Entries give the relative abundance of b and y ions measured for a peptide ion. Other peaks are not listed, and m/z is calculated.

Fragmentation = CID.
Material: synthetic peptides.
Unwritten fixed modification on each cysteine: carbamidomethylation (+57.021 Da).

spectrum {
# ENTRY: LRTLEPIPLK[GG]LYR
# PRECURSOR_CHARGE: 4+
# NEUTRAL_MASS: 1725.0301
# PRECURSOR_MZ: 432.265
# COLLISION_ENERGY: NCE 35
Peak m/z | I | Ion
175.119 | 10 | y1+
242.666 | 10 | b4++
270.192 | 20 | b2+
301.852 | 170 | y6+++
307.187 | 390 | b5++
338.182 | 40 | y2+
347.206 | 20 | y4++
355.713 | 170 | b6++
371.240 | 10 | b3+
371.897 | 340 | y8+++
403.748 | 40 | y5++
412.255 | 400 | b7++
414.912 | 10 | y9+++
425.931 | 20 | b10+++
451.266 | 40 | y3+
452.274 | 1000 | y6++
484.324 | 60 | b4+
557.343 | 500 | y8++
613.367 | 130 | b5+
621.864 | 20 | y9++
710.420 | 30 | b6+
823.504 | 40 | b7+
}

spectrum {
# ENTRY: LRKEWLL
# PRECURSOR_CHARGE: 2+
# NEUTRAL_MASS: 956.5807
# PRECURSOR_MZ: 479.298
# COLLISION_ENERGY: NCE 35
Peak m/z | I | Ion
245.186 | 53 | y2+
270.192 | 43 | b2+
357.208 | 85 | b5++
398.287 | 53 | b3+
413.750 | 1000 | b6++
422.756 | 309 | y6++
431.265 | 11 | y3+
527.330 | 117 | b4+
688.403 | 32 | y5+
713.409 | 181 | b5+
826.493 | 64 | b6+
844.504 | 21 | y6+
}

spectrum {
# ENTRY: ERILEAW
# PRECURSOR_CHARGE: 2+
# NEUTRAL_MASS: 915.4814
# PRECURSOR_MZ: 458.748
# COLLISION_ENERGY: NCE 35
Peak m/z | I | Ion
205.097 | 840 | y1+
276.134 | 500 | y2+
286.151 | 70 | b2+
356.703 | 50 | b6++
399.235 | 50 | b3+
405.177 | 170 | y3+
512.319 | 260 | b4+
518.261 | 40 | y4+
631.345 | 100 | y5+
641.362 | 440 | b5+
712.399 | 1000 | b6+
}